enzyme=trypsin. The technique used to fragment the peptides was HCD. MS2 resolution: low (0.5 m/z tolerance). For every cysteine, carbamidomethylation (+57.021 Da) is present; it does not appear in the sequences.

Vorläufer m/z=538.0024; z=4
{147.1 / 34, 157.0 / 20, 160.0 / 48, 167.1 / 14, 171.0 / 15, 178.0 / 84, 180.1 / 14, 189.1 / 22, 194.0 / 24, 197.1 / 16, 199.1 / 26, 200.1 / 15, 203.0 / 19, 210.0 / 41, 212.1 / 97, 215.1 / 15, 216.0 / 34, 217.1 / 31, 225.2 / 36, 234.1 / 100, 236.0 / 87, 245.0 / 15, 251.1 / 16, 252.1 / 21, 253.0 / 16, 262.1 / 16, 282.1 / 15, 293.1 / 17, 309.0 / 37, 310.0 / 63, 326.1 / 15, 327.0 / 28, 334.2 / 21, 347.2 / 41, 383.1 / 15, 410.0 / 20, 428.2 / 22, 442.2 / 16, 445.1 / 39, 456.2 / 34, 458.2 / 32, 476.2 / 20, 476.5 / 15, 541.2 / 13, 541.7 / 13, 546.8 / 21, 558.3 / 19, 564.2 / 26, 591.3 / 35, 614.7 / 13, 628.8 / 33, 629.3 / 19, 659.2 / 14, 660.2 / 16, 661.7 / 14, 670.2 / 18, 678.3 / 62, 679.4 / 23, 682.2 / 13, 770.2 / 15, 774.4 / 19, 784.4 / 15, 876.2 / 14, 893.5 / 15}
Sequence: KTSQLTDHSEETNSDELSK
How sure: firm
Mods: none; Chemical formula: C86H141N25O39; Calculated monoisotopic mass: 2147.9818 Da; Precursor mass error: -0.6 ppm; Explained intensity: 34%; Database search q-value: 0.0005; Measured neutral mass: 2147.980 Da; Order not shown by the fragments: K1-Q4, T6-D7, S9-E10, T12-N13
Peak annotations: 147.1 = y1 | 212.1 = b2-H2O | 234.1 = y2 | 347.2 = y3 | 428.2 = b4-NH3 | 445.1 = b4 | 456.2 = b8++ | 476.2 = y4 | 558.3 = b5 | 564.2 = b10++ | 591.3 = y5 | 628.8 = b11++ | 678.3 = y6 | 774.4 = b7 | 893.5 = y8 or b8-H2O